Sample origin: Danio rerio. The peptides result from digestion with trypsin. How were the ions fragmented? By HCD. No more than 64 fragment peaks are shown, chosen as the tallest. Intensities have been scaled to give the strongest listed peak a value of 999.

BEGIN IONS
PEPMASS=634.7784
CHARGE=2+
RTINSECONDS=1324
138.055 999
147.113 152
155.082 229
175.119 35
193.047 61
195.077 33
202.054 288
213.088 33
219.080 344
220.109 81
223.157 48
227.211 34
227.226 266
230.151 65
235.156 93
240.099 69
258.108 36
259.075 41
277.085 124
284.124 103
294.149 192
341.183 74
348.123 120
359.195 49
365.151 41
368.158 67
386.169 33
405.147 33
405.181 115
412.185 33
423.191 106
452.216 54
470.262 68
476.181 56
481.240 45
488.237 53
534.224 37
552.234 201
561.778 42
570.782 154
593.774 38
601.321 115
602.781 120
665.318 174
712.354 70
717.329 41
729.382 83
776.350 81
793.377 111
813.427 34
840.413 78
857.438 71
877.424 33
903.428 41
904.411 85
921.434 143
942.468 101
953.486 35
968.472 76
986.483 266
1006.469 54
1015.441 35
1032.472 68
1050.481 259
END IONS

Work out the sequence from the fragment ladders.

The neutral mass is 1267.542 Da for the 2+ precursor at m/z 634.7784.

y series, C-terminal end first, starting from the mass of water plus a proton (19.018):
y1 147.113: +128.095 = K
y2 294.149: +147.036 = M(+15.99)
y3 423.191: +129.042 = E
y4 552.234: +129.043 = E
y5 665.318: +113.084 = L/I
y6 793.377: +128.059 = Q
y7 921.434: +128.057 = Q
y8 1050.481: +129.047 = E
Gap between the last y ion and the whole peptide (MH+): 218.07 = possibly A + M(+15.99), or M + S (order not shown)

Stepping through the b ions from the N-terminus, beginning from a proton (1.007):
b2 219.080: +218.073 = possibly A + M(+15.99), or M + S (order not shown)
b3 348.123: +129.043 = E
b4 476.181: +128.058 = Q
b6 717.329: +241.148 = possibly L/I + Q (order not shown)

These singly charged ions give only part of the sequence: (218.073 Da)EQQLEEM(ox)K. L is written for L/I.

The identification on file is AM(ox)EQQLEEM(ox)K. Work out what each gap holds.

AM(ox) accounts for the 218.073 gap (calc. 218.073).
Its calculated mass is 1267.542 Da, and the precursor gives 1267.542.

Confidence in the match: very high
Matched peaks: 147.113 -> y1, 294.149 -> y2, 423.191 -> y3, 552.234 -> y4, 665.318 -> y5, 793.377 -> y6, 921.434 -> y7, 1050.481 -> y8, 219.080 -> b2, 348.123 -> b3, 476.181 -> b4, 717.329 -> b6, 230.151 -> y2-64, 359.195 -> y3-64, 405.181 -> y3-18, 488.237 -> y4-64, 534.224 -> y4-18, 601.321 -> y5-64, 729.382 -> y6-64, 776.350 -> y6-17, 857.438 -> y7-64, 903.428 -> y7-18, 904.411 -> y7-17, 452.216 -> y7-18^2, 986.483 -> y8-64, 1032.472 -> y8-18, 155.082 -> b2-64, 284.124 -> b3-64, 412.185 -> b4-64, 602.781 -> prec-64^2, 368.158 -> internal EQQ-18, 386.169 -> internal EQQ, 405.147 -> internal M(ox)EQ